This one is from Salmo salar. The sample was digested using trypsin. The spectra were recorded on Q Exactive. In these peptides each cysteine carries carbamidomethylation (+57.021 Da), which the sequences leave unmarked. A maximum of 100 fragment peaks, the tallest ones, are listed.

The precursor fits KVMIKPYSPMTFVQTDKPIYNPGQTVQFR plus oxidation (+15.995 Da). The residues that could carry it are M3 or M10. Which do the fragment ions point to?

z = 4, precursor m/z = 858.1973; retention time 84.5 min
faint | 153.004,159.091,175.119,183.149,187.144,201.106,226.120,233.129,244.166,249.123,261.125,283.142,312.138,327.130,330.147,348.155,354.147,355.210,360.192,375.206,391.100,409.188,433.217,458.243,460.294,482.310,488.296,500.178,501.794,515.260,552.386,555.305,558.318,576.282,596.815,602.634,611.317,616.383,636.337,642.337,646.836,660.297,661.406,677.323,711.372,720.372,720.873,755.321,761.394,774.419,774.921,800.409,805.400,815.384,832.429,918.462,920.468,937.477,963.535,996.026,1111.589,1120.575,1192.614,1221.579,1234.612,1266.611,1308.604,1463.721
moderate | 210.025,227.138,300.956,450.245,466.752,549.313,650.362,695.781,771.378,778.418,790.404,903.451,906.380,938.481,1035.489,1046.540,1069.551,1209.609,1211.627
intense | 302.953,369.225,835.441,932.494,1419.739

M3 carries the modification: KVM(ox)IKPYSPMTFVQTDKPIYNPGQTVQFR. The site that agrees with b3 at 375.206, b5 at 616.383 and b8 at 963.535 is M3 and not M10.

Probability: 99%
Interpreted peaks: 175.12 -> y1 +R; 450.25 -> y3 +QF; 549.31 -> y4 +V; 650.36 -> y5 +T; 778.42 -> y6 +Q; 835.44 -> y7 +G; 932.49 -> y8 +P; 466.75 -> y8^2+; 1046.54 -> y9 +N; 1209.61 -> y10 +Y; 1419.74 -> y12 +PI; 774.42 -> y13^2+ +K; 996.03 -> y17^2+; 1069.55 -> y18^2+ +F; 375.21 -> b3 +KVM(ox); 488.30 -> b4 +I; 616.38 -> b5 +K; 963.54 -> b8 +PYS; 646.84 -> b11^2+ +PMT; 720.37 -> b12^2+ +F; 1192.61 -> b20^2+; 433.22 -> y3-NH3; 761.39 -> y6-NH3; 458.24 -> y8-NH3^2+; 515.26 -> y9-NH3^2+; 937.48 -> y16-H2O^2+; 552.39 -> b5-CH4SO; 711.37 -> b12-H2O^2+; 460.29 -> a4; 249.12 -> internal-TF; 261.13 -> internal-M(ox)I; 283.14 -> internal-PGQ; 312.14 -> internal-PMT-H2O; 330.15 -> internal-PMT; 348.16 -> internal-PYS; 360.19 -> internal-VM(ox)I; 576.28 -> internal-PMTFV; 611.32 -> internal-PGQTVQ; 720.87 -> b12^2+ isotope
Likely co-fragmented peptide: KFTGDEIQYGQSWTYECLPPR, 3+, precursor 859.07. Ions: 369.23 -> y3; 482.31 -> y4; 642.34 -> y5; 771.38 -> y6; 1035.49 -> y8; 1308.60 -> y10